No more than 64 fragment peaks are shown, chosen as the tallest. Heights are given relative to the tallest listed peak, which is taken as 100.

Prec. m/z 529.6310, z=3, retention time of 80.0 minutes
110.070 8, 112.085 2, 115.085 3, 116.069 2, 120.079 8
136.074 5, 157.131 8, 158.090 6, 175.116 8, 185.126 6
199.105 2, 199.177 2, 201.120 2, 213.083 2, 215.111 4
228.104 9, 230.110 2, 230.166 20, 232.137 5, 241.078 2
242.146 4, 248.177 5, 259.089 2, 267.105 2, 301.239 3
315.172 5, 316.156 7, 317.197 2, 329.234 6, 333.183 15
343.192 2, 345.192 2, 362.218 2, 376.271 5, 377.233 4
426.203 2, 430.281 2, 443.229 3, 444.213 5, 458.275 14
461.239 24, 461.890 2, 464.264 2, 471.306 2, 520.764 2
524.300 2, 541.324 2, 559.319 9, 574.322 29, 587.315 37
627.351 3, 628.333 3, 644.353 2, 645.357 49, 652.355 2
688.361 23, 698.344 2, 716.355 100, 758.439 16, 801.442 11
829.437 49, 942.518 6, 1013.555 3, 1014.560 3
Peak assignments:
175.116  y1 +R
232.137  y2 +G
333.183  y3 +T
461.239  y4 +Q
574.322  y5 +L
645.357  y6 +A
758.439  y7 +L
329.234  b1 +[TMT6plex]-V
458.275  b2 +E
587.315  b3 +E
716.355  b4 +E
829.437  b5 +L
942.518  b6 +L
1013.555  b7 +A
158.090  y1-NH3
215.111  y2-NH3
315.172  y3-H2O
316.156  y3-NH3
443.229  y4-H2O
444.213  y4-NH3
627.351  y6-H2O
628.333  y6-NH3
698.344  b4-H2O
301.239  a1
430.281  a2
559.319  a3
688.361  a4
801.442  a5
157.131  int LA-CO
185.126  int LA
230.110  int QT
241.078  int EE-H2O
242.146  int LQ
259.089  int EE
343.192  int LQT
112.085  imm R-NH3
230.166  cleaved tag
1014.560  b7 M+1
Candidate: [TMT6plex]-VEEELLALQTGR
Estimated probability: 99%
Mods: a TMT 6/10/11-plex tag on the N-terminus; Calculated mass: 1585.8878 Da; Explained intensity: 86%; Backbone bonds with an ion: 11 of 11; Measured neutral mass: 1585.871 Da

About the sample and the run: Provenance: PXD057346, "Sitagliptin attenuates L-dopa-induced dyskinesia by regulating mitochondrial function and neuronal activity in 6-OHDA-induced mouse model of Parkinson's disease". Source species: Mus musculus. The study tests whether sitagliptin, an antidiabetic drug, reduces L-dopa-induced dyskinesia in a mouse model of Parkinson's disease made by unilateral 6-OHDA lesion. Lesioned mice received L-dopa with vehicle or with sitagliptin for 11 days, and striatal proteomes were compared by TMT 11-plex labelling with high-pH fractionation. Sample conditions: run type: fraction series; material: striatum; mixed conditions: vehicle + L-dopa and sitagliptin + L-dopa; fraction: fraction 09. Cleavage enzyme: trypsin. Fragmentation by HCD; spectra measured on Orbitrap Exploris 240.